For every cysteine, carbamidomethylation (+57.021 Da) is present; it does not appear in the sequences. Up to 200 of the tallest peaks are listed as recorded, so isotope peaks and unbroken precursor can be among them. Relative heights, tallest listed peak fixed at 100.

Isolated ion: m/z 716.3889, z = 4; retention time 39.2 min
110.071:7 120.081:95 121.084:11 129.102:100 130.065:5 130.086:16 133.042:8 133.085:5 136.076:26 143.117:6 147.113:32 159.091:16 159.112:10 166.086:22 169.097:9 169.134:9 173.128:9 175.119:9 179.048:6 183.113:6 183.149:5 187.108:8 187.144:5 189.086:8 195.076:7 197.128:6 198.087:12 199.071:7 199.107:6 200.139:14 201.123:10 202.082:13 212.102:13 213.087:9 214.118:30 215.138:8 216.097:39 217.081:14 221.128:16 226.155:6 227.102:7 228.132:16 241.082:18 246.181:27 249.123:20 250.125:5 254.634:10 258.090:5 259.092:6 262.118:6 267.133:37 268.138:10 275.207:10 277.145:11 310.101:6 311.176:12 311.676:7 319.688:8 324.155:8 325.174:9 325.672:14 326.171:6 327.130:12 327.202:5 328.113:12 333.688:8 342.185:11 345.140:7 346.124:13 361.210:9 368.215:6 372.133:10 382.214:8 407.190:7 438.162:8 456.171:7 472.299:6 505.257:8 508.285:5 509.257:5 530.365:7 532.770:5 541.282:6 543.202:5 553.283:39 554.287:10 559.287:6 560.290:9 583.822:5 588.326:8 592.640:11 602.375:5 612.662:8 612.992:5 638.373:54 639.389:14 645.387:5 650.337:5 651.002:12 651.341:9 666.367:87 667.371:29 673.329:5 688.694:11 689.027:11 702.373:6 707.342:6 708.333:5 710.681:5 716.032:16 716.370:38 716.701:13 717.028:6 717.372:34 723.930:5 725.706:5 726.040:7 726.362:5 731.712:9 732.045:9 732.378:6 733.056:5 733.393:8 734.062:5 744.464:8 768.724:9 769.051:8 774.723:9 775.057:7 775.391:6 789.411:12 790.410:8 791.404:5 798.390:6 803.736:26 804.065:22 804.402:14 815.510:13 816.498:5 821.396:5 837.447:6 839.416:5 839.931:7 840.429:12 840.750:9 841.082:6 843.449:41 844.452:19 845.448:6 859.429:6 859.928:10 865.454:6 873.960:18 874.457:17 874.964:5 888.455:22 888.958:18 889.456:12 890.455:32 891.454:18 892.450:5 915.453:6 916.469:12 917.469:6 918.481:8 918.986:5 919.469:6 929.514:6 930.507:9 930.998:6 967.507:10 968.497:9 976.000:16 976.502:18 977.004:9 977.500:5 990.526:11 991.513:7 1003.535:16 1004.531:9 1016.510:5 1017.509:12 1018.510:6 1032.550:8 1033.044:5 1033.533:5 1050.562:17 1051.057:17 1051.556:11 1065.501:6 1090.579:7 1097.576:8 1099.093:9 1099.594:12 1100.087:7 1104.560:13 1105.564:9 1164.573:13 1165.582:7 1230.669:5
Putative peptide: ARNPNLPPETVDSLKNILTSNNIDVK
Confidence: high
Also possible: none
Chemical formula: C123H208N36O42
Precursor mass error: +0.6 ppm
Matched intensity: 33%
Cleavages seen: 16 of 25
From protein: Apolipoprotein D (APOD, P05090)
Protein positions: 150-175
Order not shown by the fragments: A1-N3, P4-N5, P8-T10, D12-K15, N22-I23
Labelled peaks: 129.10: y1-H2O; 130.09: y1-NH3; 147.11: y1; 246.18: y2; 277.15: b5++; 324.16: internal PPE; 325.17: b6-NH3++; 333.69: b6++; 342.19: b3; 361.21: y3; 382.21: b7++; 553.28: b5; 554.29: b5 M+1; 588.33: y5; 638.37: a6; 666.37: b6; 667.37: b6 M+1; 702.37: y6; 789.41: y7; 790.41: y7 M+1; 837.45: y15++; 843.45: b8-NH3; 844.45: b8-NH3 M+1; 845.45: b8-NH3 M+2; 865.45: b16-NH3++; 873.96: b16++; 874.46: b16++ M+1; 874.96: b16++ M+2; 890.46: y8; 891.45: y8 M+1; 892.45: y8 M+2; 930.51: b17++; 1003.54: y9; 1004.53: y9 M+1; 1050.56: y19++; 1051.06: y19++ M+1; 1051.56: y19++ M+2; 1090.58: b10; 1099.09: y20++; 1099.59: y20++ M+1; 1100.09: y20++ M+2; 1230.67: y11

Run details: The sample was obtained from Homo sapiens. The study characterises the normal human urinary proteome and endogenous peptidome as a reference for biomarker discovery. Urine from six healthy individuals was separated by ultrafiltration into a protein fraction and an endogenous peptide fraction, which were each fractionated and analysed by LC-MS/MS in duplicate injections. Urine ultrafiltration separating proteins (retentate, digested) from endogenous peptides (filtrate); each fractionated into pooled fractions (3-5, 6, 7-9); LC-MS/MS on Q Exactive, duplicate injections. Conditions of this sample: material: urine; clinical group: healthy; extract: protein fraction (ultrafiltration retentate, digested); fraction: fraction 6; method: LC-MS/MS, Q Exactive. Dissociation method: HCD.